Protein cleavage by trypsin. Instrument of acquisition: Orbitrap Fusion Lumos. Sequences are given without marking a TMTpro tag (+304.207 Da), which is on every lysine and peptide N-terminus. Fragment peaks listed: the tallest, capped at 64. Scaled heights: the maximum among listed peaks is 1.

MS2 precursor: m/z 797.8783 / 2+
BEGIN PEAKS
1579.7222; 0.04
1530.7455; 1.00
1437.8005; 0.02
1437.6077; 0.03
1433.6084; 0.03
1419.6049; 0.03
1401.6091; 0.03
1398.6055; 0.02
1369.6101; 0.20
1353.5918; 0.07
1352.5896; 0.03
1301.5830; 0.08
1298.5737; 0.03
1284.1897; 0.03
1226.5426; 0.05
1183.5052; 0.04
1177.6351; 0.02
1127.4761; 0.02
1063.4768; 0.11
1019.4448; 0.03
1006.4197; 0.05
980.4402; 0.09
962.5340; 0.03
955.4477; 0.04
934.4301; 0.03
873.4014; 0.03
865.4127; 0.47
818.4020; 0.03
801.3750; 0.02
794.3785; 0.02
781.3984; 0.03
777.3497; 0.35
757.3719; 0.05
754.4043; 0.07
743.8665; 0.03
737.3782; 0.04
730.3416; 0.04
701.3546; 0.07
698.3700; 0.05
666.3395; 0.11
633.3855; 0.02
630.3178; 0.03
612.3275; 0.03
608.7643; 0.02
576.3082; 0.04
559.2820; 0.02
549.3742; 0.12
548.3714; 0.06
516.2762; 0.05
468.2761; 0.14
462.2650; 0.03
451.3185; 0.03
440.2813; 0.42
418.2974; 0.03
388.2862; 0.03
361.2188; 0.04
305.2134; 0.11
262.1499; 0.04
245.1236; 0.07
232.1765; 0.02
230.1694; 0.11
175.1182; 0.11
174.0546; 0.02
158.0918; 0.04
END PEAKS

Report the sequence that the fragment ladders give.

Precursor m/z = 797.8783, charge = 2+, neutral mass = 1593.742 Da.

The y series is read from the C-terminus and starts from water plus a proton (19.018):
y1 175.1182: +156.1004 = R
y2 262.1499: +87.0317 = S
y3 361.2188: +99.0689 = V
y4 462.2650: +101.0462 = T
y5 576.3082: +114.0432 = N
y 794.3785: +218.0703 = tentatively A + M(+15.99), or M + S, order unknown
y 865.4127: +71.0342 = A
y 980.4402: +115.0275 = D
y 1127.4761: +147.0359 = M(+15.99)
Spacing between the final y ion and MH+: 467.27 = Y with the terminal +304.21

b series read N-terminus first; origin at a proton (1.007):
b1 468.2761: +467.2688 = Y with the terminal +304.21
b3 730.3416: +262.0655 = tentatively D + M(+15.99), or M + M, order unknown
b4 801.3750: +71.0334 = A
b 1019.4448: +218.0698 = tentatively A + M(+15.99), or M + S, order unknown

Partial sequence: YM[Oxidation]DA[gap 218.0698]NTVSR.

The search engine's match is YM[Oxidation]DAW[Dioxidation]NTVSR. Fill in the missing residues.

The gap of 218.0698 is W[Dioxidation], calculated 218.069.
The whole peptide comes to 1593.742 Da, against 1593.742 measured.

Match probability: 90%
Peaks accounted for: y1-NH3 at 158.09, y1 at 175.12, y2-NH3 at 245.12, y2 at 262.15, intact tag at 305.21, y3 at 361.22, a1 at 440.28, y4 at 462.27, b1 at 468.28, y5-NH3 at 559.28, y5 at 576.31, b3-CH4SO at 666.34, b3 at 730.34, b4-CH4SO at 737.38, y6-NH3 at 777.35, y6 at 794.38, b4 at 801.38, y7 at 865.41, b5-CH4SO at 955.45, y8 at 980.44, b5 at 1019.44, y9-CH4SO at 1063.48, y9 at 1127.48